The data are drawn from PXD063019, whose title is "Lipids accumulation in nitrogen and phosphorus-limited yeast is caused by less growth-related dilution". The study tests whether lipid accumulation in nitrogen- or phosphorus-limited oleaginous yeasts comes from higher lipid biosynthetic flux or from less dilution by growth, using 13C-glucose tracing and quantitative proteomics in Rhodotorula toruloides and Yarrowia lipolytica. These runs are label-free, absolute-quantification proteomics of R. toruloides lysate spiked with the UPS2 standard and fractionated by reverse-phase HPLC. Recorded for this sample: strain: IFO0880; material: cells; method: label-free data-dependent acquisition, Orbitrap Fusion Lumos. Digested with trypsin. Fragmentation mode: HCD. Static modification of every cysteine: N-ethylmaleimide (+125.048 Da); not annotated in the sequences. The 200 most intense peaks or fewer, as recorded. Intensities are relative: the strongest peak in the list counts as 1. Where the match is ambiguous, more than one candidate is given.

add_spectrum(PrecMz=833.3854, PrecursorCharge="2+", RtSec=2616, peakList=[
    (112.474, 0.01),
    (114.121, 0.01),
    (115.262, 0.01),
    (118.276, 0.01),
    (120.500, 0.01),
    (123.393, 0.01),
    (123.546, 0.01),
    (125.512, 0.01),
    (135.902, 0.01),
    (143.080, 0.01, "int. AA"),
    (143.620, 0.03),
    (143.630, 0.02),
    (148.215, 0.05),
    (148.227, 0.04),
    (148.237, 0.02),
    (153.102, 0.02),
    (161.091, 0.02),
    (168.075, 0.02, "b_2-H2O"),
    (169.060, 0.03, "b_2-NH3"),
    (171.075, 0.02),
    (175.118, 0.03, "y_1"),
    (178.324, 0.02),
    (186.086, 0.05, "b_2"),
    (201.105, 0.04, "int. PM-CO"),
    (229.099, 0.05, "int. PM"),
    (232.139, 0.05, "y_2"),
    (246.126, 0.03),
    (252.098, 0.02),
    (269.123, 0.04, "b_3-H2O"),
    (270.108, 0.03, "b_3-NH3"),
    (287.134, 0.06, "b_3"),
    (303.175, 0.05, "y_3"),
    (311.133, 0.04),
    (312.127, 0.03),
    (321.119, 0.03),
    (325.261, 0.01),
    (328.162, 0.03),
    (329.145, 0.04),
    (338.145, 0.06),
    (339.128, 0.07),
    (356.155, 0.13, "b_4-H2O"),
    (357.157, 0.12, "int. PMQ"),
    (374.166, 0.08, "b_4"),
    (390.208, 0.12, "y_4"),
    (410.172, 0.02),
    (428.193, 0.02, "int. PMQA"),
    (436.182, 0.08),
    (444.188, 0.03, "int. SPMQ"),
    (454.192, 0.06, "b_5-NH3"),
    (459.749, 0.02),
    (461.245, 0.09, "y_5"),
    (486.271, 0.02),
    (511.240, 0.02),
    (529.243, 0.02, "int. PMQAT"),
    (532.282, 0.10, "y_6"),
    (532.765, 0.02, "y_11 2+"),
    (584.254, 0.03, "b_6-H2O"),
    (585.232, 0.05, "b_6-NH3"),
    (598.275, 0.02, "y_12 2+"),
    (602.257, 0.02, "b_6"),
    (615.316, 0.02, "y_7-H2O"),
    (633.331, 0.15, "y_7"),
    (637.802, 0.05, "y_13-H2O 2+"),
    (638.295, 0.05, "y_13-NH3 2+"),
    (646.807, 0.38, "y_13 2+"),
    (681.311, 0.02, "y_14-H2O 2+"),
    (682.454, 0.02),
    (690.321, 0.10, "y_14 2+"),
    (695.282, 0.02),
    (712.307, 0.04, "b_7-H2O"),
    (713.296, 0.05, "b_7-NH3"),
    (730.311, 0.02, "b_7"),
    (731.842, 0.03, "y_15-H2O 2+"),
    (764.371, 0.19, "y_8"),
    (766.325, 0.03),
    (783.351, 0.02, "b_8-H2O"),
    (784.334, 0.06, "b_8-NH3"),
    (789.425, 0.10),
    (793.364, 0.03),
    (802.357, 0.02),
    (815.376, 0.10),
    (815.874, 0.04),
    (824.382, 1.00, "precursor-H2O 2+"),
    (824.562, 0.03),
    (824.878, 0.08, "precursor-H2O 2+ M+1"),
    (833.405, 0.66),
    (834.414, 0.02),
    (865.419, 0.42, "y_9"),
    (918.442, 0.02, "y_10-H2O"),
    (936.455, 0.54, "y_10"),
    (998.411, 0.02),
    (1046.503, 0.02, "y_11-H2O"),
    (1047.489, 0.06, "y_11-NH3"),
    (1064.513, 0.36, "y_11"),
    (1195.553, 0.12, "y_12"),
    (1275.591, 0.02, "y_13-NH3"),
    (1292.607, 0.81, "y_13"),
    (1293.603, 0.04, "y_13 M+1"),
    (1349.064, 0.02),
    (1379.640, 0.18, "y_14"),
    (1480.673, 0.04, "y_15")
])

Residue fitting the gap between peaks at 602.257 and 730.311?
Taking the difference yields 128.054, in agreement with glutamine (Q), residue mass 128.059.

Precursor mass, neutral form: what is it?
Mass (neutral) 1664.756 Da, computed as (m/z − 1.00728) × 2.

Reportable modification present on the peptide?
None.

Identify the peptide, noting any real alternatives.
1. QGTSPMQATMTAASAGR	99%

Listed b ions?
b2, b3, b4, b6 and b7.

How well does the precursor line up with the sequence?
m/z calculated: 833.3878. Resulting error: -2.9 ppm.

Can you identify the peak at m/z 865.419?
The peak at m/z 865.419 is the ion y_9, which here means the last 9 residues (TMTAASAGR), charge 1+.

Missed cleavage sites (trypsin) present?
No site was missed.